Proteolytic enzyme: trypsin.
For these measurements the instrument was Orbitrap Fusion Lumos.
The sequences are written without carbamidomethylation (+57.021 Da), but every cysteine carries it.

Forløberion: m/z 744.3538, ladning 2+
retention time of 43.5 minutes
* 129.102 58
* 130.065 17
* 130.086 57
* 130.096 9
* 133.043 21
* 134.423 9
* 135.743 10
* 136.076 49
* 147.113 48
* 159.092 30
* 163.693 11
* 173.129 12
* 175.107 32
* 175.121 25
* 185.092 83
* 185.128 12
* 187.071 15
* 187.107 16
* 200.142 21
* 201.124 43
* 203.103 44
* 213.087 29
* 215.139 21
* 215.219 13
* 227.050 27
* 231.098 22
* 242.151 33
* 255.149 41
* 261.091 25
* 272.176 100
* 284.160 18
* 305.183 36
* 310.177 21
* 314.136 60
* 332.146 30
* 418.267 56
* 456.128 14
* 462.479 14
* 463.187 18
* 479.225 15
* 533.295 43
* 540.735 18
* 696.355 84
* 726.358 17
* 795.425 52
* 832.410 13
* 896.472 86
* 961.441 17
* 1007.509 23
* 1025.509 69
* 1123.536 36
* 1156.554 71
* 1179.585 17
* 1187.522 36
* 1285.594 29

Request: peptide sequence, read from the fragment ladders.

Precursor neutral mass is 1486.693 Da (m/z 744.3538, charge state 2+).

y series read C-terminus first; origin at water plus a proton (19.018):
y1 147.113: +128.095 = K
y3 305.183: +158.070 = a gap that fits A + S, or G + T (order open)
y4 418.267: +113.084 = L/I
y5 533.295: +115.028 = D
y6 696.355: +163.060 = Y
y7 795.425: +99.070 = V
y8 896.472: +101.047 = T
y9 1025.509: +129.037 = E
y10 1156.554: +131.045 = M
y11 1285.594: +129.040 = E
Interval from the last y ion to the full peptide (MH+): 202.11 = a gap consistent with T + T

Beginning at a proton (1.007), read the b ions from the N-terminus:
b2 203.103: +202.096 = a gap that fits A + M, or T + T (order open)
b3 332.146: +129.043 = E
b4 463.187: +131.041 = M

The steps fix [202.096 Da]EMETVYDL[158.070 Da]K, where a mass stands for residues that they leave open. Each L may be isoleucine.

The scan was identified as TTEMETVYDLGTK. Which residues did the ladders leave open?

TT weighs 202.095, for the gap of 202.096.
GT weighs 158.069, for the gap of 158.070.
Whole peptide: calculated 1486.686 Da, measured 1486.693.

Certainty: 99%
Annotation: 896.472 -> y8 | 696.355 -> y6 | 185.092 -> b2-H2O | 1156.554 -> y10 | 1025.509 -> y9 | 314.136 -> b3-H2O | 129.102 -> y1-H2O | 130.086 -> y1-NH3 | 418.267 -> y4 | 795.425 -> y7 | 136.076 -> Imm-Y | 147.113 -> y1 | 203.103 -> b2 | 201.124 -> internal TV | 533.295 -> y5 | 305.183 -> y3 | 175.107 -> a2 | 332.146 -> b3 | 1285.594 -> y11 | 213.087 -> internal TE-H2O | 261.091 -> internal EM | 1007.509 -> y9-H2O | 231.098 -> internal TE | 463.187 -> b4 | 173.129 -> internal TV-CO